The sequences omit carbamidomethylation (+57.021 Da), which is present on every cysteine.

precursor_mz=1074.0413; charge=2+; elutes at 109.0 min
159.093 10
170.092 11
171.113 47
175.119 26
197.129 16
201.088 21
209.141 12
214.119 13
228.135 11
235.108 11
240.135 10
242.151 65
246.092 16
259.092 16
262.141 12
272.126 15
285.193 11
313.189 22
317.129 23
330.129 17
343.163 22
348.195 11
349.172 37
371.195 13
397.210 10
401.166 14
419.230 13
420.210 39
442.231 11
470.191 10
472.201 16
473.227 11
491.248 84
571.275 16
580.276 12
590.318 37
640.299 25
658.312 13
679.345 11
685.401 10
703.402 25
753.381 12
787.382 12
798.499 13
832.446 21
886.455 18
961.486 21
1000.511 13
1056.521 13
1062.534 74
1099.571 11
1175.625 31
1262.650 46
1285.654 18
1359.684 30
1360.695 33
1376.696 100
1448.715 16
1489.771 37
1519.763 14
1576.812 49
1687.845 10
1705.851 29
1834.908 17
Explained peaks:
mz,ion
262.141,y2
349.172,y3
420.210,y4
491.248,y5
590.318,y6
703.402,y7
832.446,y8
961.486,y9
1062.534,y10
1175.625,y11
1262.650,y12
1376.696,y13
1489.771,y14
1576.812,y15
1705.851,y16
1834.908,y17
171.113,b2
242.151,b3
313.189,b4
442.231,b5
571.275,b6
658.312,b7
1359.684,y13-NH3
1687.845,y16-H2O
640.299,b7-H2O
753.381,b8-H2O
285.193,a4
201.088,internal AE
214.119,internal AAA
228.135,internal IN
259.092,internal EE
272.126,internal AAE
330.129,internal AEE
343.163,internal AAAE
401.166,internal AAEE
473.227,internal ITEE
1360.695,y13-NH3+i
Suggested sequence: VAAAEESINSITEELVAASDK - secure
Modified residues: none
Formula: C90H151N23O37
Monoisotopic mass: 2146.0641 Da
Intensity explained: 75%
Cleavages seen: 18 of 20
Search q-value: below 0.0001
Residues the ladder does not order: V1-A2, D20-K21

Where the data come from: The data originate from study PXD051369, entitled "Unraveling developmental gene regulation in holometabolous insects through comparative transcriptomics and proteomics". Taxon: Bombyx mori. The sample: material: whole animal; time: pupa, day 3 post-pupation; stage: pupa. Protease for the digest: trypsin. The fragmentation method was HCD, and the measurements were made on Orbitrap Exploris 480.